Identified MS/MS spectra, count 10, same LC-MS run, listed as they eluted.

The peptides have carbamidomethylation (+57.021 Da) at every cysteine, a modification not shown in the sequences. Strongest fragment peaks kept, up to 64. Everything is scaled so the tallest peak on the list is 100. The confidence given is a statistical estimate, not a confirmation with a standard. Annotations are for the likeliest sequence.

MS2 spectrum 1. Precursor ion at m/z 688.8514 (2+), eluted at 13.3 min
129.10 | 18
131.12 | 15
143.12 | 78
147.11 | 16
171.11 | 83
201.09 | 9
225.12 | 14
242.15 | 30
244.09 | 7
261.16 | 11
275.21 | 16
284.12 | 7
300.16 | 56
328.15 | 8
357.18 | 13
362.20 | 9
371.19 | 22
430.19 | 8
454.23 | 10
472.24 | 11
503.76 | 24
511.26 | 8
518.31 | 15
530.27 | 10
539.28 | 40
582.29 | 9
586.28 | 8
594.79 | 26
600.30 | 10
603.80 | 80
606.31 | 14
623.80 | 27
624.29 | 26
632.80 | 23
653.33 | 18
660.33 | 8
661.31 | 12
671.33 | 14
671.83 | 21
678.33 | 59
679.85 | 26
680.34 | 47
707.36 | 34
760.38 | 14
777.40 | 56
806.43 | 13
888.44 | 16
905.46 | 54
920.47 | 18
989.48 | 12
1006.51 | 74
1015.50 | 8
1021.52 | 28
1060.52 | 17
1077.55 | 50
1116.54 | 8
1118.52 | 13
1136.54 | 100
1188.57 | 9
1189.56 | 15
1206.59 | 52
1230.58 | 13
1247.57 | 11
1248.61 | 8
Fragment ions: y1 147.11, y2 261.16, y3 362.20, y4 518.31, y5 678.33, y6 777.40, y7 905.46, y8 1006.51, y8²⁺ 503.76, y9 1077.55, y9²⁺ 539.28, y10 1206.59, y10²⁺ 603.80, y11²⁺ 653.33, b2 171.11, b3 300.16, b4 371.19, b5 472.24, b6 600.30, b9 1015.50, b10 1116.54, b11 1230.58, y1-H2O 129.10, y5-H2O 660.33, y5-NH3 661.31, y6-NH3 760.38, y7-NH3 888.44, y8-NH3 989.48, y9-NH3 1060.52, y9-H2O²⁺ 530.27, y10-H2O 1188.57, y10-NH3 1189.56, y10-H2O²⁺ 594.79, b5-H2O 454.23, b6-H2O 582.29, a2 143.12, precursor-H2O²⁺ 679.85, precursor-NH3²⁺ 680.34, int. EA 201.09, int. EATQ 430.19
Peptide: AVEATQVCRTNK
Confidence: confident
Formula: C55H97N19O20S
Calculated monoisotopic mass: 1375.6878 Da
Cleavages seen: 11 of 11

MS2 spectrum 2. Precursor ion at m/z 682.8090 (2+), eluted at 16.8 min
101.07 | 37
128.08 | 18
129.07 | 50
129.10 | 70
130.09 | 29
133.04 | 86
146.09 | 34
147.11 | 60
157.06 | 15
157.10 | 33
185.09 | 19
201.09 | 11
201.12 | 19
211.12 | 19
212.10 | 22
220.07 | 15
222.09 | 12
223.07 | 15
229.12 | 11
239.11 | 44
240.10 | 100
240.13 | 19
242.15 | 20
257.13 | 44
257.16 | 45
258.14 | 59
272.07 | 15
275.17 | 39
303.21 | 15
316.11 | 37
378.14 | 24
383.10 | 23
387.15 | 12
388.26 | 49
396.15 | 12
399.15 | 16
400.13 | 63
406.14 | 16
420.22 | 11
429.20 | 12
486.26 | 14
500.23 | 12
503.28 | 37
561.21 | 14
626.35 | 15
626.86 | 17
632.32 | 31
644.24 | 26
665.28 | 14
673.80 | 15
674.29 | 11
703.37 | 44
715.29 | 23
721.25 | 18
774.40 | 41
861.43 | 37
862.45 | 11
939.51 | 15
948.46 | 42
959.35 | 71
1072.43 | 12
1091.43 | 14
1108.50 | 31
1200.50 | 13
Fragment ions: y1 147.11, y2 275.17, y3 388.26, y4 503.28, y5 632.32, y6 703.37, y7 774.40, y8 861.43, y9 948.46, y10 1108.50, b2 257.13, y1-H2O 129.10, y1-NH3 130.09, y2-NH3 258.14, y4-NH3 486.26, b2-H2O 239.11, b2-NH3 240.10, b3-H2O 399.15, b3-NH3 400.13, b6-H2O 644.24, b7-H2O 715.29, b9-H2O 959.35, b10-H2O 1072.43, b11-H2O 1200.50, a1 101.07, precursor-H2O²⁺ 673.80, precursor-NH3²⁺ 674.29, int. AE 201.09, int. DL-CO 201.12, int. DL 229.12, int. LQ 242.15, int. AED 316.11, int. AAED 387.15, int. CSSA 406.14, int. AEDL 429.20, immonium C(cam) 133.04
Peptide: QQCSSAAEDLQK
Confidence: confident
Formula: C53H89N17O23S
Calculated monoisotopic mass: 1363.6038 Da
Cleavages seen: 10 of 11

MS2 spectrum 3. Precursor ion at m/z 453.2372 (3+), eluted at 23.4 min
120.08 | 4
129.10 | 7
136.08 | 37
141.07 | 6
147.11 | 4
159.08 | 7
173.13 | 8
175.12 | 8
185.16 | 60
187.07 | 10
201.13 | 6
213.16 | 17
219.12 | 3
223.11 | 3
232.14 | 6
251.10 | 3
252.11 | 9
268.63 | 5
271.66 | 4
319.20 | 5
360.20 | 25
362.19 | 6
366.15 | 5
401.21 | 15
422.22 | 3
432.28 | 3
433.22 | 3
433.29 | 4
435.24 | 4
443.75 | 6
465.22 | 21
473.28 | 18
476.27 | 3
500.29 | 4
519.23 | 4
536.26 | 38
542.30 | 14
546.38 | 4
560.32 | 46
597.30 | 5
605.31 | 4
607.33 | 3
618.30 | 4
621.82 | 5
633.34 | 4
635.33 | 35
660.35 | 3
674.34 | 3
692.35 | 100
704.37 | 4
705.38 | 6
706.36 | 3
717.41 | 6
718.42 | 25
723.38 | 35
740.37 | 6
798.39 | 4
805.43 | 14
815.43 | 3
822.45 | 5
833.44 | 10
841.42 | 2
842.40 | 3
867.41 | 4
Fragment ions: y1 175.12, y2 232.14, y3 360.20, y4 473.28, y5 560.32, y6 723.38, y6²⁺ 362.19, y7 822.45, b2 252.11, b3 366.15, b4 465.22, b5 536.26, b5²⁺ 268.63, b6 635.33, b7 798.39, y5-H2O 542.30, y5-H2O²⁺ 271.66, y6-H2O 705.38, b5-NH3 519.23, b6-NH3 618.30, b8-H2O 867.41, int. SI-CO 173.13, int. SI 201.13, int. YS-CO 223.11, int. YS 251.10, int. HNVA 422.22, immonium Y 136.08
Peptide: NHNVAVYSIQGR
Confidence: confident
Formula: C58H92N20O18
Calculated monoisotopic mass: 1356.6898 Da
Cleavages seen: 10 of 11

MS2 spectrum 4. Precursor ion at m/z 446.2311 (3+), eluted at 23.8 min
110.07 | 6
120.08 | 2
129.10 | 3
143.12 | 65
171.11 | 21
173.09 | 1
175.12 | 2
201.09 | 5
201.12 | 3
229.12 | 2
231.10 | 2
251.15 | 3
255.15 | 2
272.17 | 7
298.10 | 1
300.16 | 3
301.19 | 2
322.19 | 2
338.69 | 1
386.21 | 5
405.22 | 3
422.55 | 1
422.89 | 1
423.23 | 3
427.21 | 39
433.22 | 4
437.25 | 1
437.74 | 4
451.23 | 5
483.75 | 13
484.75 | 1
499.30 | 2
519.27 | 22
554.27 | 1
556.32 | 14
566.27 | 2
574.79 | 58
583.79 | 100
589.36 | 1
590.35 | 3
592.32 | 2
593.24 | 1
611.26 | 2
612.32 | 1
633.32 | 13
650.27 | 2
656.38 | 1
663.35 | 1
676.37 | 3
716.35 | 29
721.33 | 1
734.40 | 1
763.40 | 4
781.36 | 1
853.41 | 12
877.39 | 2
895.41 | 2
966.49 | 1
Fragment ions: y1 175.12, y2 272.17, y3 386.21, y4 499.30, y5 556.32, y6 716.35, y7 853.41, y7²⁺ 427.21, y8 966.49, y8²⁺ 483.75, y9²⁺ 519.27, y10²⁺ 583.79, y11²⁺ 633.32, y11³⁺ 422.55, b2 171.11, b3 300.16, b7 781.36, y2-NH3 255.15, y10-H2O²⁺ 574.79, a2 143.12, int. EA-CO 173.09, int. EA 201.09, int. VE-CO 201.12, int. VE 229.12, int. LH 251.15, int. HC 298.10, int. ALH 322.19, int. EALH 451.23, immonium H 110.07
Peptide: AVEALHCGLNPR
Confidence: confident
Formula: C56H93N19O17S
Calculated monoisotopic mass: 1335.6718 Da
Cleavages seen: 11 of 11

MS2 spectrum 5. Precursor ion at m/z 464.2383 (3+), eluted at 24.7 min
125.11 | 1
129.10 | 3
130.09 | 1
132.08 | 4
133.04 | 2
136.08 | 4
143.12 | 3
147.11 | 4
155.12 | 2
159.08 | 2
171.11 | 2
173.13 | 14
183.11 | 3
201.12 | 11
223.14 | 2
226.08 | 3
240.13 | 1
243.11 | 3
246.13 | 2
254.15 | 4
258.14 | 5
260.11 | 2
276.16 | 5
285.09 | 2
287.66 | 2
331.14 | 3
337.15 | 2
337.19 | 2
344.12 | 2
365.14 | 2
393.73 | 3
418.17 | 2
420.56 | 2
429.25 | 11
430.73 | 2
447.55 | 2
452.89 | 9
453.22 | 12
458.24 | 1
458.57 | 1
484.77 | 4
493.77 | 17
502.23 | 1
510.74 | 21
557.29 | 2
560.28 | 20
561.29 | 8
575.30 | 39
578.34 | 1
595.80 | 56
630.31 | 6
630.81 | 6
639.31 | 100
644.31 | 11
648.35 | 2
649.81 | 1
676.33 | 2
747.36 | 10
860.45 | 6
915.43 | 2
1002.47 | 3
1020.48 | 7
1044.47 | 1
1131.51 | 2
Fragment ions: y1 147.11, y2 276.16, y5 676.33, y6 747.36, y7 860.45, y7²⁺ 430.73, y8 1020.48, y8²⁺ 510.74, y9²⁺ 560.28, y10²⁺ 595.80, y11²⁺ 639.31, b2 201.12, y1-H2O 129.10, y1-NH3 130.09, y2-H2O 258.14, y8-H2O 1002.47, y8-NH3²⁺ 502.23, y11-H2O²⁺ 630.31, b2-H2O 183.11, b3-H2O 254.15, a2 173.13, precursor-H2O³⁺ 458.24, int. AV-CO 143.12, int. SA 159.08, int. AV 171.11, int. VC 260.11, int. AVC 331.14, immonium C(cam) 133.04, precursor-H2O³⁺ iso1 458.57
Peptide: LSAVCIADREEK
Confidence: confident
Formula: C57H99N17O21S
Calculated monoisotopic mass: 1389.6922 Da
Cleavages seen: 9 of 11

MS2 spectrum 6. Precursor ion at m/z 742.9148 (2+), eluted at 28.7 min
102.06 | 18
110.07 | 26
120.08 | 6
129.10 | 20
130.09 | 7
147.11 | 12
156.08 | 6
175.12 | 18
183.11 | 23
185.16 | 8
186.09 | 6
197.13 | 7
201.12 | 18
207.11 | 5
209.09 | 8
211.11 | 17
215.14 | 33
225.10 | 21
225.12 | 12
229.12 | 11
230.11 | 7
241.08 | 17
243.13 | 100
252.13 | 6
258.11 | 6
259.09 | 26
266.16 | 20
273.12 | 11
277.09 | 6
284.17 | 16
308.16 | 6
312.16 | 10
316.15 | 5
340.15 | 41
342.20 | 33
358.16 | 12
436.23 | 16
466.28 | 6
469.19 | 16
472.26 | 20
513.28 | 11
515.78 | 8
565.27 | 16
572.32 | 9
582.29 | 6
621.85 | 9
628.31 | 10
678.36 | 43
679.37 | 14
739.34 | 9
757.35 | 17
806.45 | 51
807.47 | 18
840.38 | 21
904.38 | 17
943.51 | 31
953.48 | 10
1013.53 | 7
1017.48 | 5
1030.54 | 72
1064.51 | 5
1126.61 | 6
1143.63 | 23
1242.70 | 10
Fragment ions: y1 175.12, y3 436.23, y4 565.27, y5 678.36, y6 806.45, y7 943.51, y7²⁺ 472.26, y8 1030.54, y8²⁺ 515.78, y9 1143.63, y9²⁺ 572.32, y10 1242.70, y10²⁺ 621.85, b2 243.13, b3 342.20, b7 807.47, y8-NH3 1013.53, y9-NH3 1126.61, b2-H2O 225.12, a2 215.14, int. IS-H2O 183.11, int. IS 201.12, int. EV-H2O 211.11, int. SH 225.10, int. EV 229.12, int. HK 266.16, int. ISHK 466.28, immonium E 102.06, immonium H 110.07, immonium F 120.08
Peptide: LEVISHKIENFR
Confidence: confident
Formula: C67H109N19O19
Calculated monoisotopic mass: 1483.8147 Da
Cleavages seen: 9 of 11

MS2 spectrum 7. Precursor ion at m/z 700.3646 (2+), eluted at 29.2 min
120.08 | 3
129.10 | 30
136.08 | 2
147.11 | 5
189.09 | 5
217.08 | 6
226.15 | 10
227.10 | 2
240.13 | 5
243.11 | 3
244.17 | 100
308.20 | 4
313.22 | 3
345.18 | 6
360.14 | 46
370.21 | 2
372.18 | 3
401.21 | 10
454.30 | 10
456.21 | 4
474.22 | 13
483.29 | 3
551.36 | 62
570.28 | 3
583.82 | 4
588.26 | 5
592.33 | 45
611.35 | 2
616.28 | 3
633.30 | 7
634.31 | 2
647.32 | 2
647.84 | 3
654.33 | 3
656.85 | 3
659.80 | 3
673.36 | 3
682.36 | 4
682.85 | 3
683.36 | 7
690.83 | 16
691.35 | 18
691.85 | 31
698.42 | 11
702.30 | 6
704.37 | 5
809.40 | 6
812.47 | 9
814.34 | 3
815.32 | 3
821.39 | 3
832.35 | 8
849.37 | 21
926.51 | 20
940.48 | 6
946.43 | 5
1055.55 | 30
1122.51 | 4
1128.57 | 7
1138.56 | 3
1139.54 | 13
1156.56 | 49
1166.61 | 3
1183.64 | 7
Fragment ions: y1 147.11, y2 244.17, y4 454.30, y5 551.36, y6 698.42, y7 812.47, y8 926.51, y9 1055.55, y10 1183.64, y10²⁺ 592.33, y11²⁺ 656.85, b2 217.08, b3 345.18, b4 474.22, b5 588.26, b6 702.30, b7 849.37, b8 946.43, b10 1156.56, y1-H2O 129.10, y2-H2O 226.15, y10-NH3 1166.61, y10-NH3²⁺ 583.82, b4-H2O 456.21, b7-NH3 832.35, b10-H2O 1138.56, b10-NH3 1139.54, a2 189.09, a10 1128.57, precursor-H2O²⁺ 691.35, precursor-NH3²⁺ 691.85, int. PPL 308.20, immonium F 120.08
Peptide: SEKENNFPPLPK
Confidence: confident
Formula: C63H98N16O20
Calculated monoisotopic mass: 1398.7143 Da
Cleavages seen: 10 of 11

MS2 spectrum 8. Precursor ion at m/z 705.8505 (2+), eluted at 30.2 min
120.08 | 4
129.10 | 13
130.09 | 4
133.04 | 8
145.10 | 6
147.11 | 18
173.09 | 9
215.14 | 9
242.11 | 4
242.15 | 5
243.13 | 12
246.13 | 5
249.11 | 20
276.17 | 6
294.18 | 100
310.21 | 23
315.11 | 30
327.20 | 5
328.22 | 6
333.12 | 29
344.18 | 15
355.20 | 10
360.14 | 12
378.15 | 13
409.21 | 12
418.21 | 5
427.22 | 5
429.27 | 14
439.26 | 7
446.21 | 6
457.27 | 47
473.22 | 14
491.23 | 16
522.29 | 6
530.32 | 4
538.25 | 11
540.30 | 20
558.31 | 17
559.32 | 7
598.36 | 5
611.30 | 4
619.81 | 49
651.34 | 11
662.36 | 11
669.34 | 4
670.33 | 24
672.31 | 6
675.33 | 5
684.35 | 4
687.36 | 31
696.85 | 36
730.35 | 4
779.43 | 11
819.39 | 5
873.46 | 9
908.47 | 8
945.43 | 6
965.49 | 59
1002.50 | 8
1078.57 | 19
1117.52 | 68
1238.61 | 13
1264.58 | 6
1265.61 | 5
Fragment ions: y1 147.11, y2 294.18, y3 409.21, y4 538.25, y5 651.34, y6 779.43, y7 908.47, y8 965.49, y9 1078.57, y10 1238.61, y10²⁺ 619.81, y11²⁺ 670.33, b2 173.09, b3 333.12, b4 446.21, b9 1002.50, b10 1117.52, y1-H2O 129.10, y1-NH3 130.09, y2-H2O 276.17, y10-NH3²⁺ 611.30, b3-H2O 315.11, a2 145.10, a4 418.21, precursor-H2O²⁺ 696.85, int. IE-CO 215.14, int. IE 243.13, immonium F 120.08, immonium C(cam) 133.04
Peptide: ATCIGEKIEDFK
Confidence: confident
Formula: C61H99N15O21S
Calculated monoisotopic mass: 1409.6861 Da
Cleavages seen: 11 of 11

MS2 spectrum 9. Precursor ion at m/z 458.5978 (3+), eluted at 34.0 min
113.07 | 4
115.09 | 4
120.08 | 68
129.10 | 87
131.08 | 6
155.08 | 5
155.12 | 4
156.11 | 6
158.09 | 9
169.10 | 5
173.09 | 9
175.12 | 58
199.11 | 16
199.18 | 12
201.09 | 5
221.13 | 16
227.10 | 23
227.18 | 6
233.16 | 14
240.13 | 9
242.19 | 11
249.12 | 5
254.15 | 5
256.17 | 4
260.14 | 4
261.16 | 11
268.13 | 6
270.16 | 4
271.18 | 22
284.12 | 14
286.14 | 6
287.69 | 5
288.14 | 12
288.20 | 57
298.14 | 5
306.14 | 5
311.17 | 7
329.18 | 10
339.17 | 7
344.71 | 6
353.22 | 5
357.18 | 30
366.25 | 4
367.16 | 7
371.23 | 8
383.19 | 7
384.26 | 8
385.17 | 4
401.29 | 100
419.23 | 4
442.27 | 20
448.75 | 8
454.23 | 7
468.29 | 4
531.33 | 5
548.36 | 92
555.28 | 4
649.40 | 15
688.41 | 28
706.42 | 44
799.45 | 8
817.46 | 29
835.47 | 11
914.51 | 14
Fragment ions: y1 175.12, y2 288.20, y3 401.29, y4 548.36, y5 649.40, y6 706.42, y7 835.47, b2 242.19, b3 371.23, b4 442.27, b5²⁺ 270.16, y1-NH3 158.09, y2-NH3 271.18, y3-NH3 384.26, y4-NH3 531.33, y6-H2O 688.41, y6-H2O²⁺ 344.71, y7-H2O 817.46, y8-H2O 914.51, b3-H2O 353.22, b5-H2O²⁺ 261.16, int. AP 169.10, int. EA-CO 173.09, int. PE-CO 199.11, int. LI-CO 199.18, int. EA 201.09, int. TF-CO 221.13, int. PE 227.10, int. LI 227.18, int. TF 249.12, int. PEG 284.12, int. GTF-H2O 288.14, int. EAP 298.14, int. GTF 306.14, int. KEA-H2O 311.17, int. KEA 329.18, int. PEGT 385.17, int. GTFL 419.23, immonium F 120.08
Peptide: LKEAPEGTFLIR
Confidence: confident
Formula: C63H104N16O18
Calculated monoisotopic mass: 1372.7715 Da
Cleavages seen: 10 of 11

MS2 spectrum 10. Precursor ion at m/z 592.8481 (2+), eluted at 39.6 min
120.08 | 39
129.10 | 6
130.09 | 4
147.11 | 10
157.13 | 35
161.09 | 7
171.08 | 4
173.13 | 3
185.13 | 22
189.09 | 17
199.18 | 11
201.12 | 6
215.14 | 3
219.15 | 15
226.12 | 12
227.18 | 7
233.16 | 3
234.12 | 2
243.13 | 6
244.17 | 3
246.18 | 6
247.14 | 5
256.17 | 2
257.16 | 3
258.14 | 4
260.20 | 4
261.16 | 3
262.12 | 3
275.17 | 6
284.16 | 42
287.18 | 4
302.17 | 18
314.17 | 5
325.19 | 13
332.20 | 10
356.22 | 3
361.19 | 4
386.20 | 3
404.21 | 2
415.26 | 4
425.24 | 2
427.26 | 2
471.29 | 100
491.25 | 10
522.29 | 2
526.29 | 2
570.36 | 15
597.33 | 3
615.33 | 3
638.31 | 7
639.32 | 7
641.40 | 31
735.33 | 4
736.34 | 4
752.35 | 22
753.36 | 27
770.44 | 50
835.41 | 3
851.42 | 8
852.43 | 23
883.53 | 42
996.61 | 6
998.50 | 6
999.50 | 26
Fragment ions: y1 147.11, y2 246.18, y4 471.29, y5 570.36, y6 641.40, y7 770.44, y8 883.53, y9 996.61, b2 189.09, b3 302.17, b4 415.26, y1-H2O 129.10, y1-NH3 130.09, b2-H2O 171.08, b3-H2O 284.16, b5-H2O 526.29, b6-H2O 597.33, a2 161.09, int. SI-CO 173.13, int. IL-CO 199.18, int. SI 201.12, int. LE-CO 215.14, int. PQ 226.12, int. IL 227.18, int. LE 243.13, int. LEA 314.17, int. VPQ 325.19, int. ILE 356.22, int. ILEA 427.26
Peptide: TSILEAVPQVK
Confidence: confident
Formula: C53H93N13O17
Calculated monoisotopic mass: 1183.6812 Da
Cleavages seen: 8 of 10

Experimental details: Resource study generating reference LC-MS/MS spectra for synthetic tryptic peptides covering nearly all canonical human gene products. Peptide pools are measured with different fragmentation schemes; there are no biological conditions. Ions fragmented via HCD. Sample: chemically synthesised peptides.